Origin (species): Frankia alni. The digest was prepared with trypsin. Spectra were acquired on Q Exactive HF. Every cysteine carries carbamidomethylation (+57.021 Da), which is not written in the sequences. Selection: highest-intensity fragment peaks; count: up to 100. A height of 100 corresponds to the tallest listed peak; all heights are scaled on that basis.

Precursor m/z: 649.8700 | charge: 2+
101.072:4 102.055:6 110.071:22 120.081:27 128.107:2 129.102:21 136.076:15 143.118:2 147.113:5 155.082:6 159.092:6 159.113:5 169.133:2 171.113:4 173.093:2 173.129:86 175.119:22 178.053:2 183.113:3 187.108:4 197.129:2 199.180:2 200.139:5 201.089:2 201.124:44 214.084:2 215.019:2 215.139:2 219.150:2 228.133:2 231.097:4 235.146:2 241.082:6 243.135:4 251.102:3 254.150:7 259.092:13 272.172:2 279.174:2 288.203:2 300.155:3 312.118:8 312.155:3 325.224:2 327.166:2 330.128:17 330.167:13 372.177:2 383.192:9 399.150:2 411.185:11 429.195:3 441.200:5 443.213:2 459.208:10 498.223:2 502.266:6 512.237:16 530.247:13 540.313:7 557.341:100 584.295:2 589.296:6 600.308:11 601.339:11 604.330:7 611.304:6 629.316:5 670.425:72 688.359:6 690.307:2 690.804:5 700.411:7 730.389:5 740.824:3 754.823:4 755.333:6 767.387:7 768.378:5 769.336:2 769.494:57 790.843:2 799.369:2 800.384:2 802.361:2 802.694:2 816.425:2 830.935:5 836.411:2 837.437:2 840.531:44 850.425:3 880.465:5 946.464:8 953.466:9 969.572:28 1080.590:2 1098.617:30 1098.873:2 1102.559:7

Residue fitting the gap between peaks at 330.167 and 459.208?
The gap amounts to 129.041; the matching residue is glutamate (E) at residue mass 129.043.

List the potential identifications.
SIEEAVLPATLR
Confidence: 99%
Alternative assignments: none

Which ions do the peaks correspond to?
y5	557.341
a2	173.129
y6	670.425
y7	769.494
y8	840.531
b2	201.124
y10	1098.617
y9	969.572
y1	175.119
int EEA	330.128
b5-H2O	512.237
b3	330.167
int EE	259.092
b5	530.247
b4	459.208
int EEA-H2O	312.118
y5-NH3	540.313
int AT-H2O	155.082
Imm-E	102.055
b6-H2O	611.304
int EE-H2O	241.082
b6	629.316
b4-H2O	441.200
int IE	243.135
int AV	171.113
int EE-CO	231.097
int EEAV	429.195
b2-H2O	183.113
b3-H2O	312.155
int EAV	300.155
int TL	215.139
int AT	173.093
int IEE	372.177
y2	288.203
int IEEA	443.213
int EA	201.089
int TL-H2O	197.129
int AV-CO	143.118